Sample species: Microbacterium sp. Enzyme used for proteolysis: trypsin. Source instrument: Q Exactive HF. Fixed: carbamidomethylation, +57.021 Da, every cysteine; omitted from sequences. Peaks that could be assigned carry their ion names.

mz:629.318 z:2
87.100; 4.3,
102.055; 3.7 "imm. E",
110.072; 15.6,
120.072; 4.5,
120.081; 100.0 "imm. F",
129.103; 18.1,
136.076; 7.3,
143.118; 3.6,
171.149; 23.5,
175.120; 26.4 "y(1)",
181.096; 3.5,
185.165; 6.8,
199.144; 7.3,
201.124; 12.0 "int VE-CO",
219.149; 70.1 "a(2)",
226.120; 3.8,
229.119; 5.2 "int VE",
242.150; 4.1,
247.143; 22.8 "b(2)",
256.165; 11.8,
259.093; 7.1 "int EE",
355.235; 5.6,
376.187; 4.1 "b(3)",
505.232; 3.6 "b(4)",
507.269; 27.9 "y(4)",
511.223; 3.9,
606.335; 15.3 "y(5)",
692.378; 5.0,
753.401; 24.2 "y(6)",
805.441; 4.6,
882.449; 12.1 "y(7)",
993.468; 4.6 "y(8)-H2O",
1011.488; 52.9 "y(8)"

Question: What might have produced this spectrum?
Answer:
#1 FVEEFVGQFR - firm

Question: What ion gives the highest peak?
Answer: m/z 120.081 is labelled imm. F, which refers to the immonium ion of phenylalanine.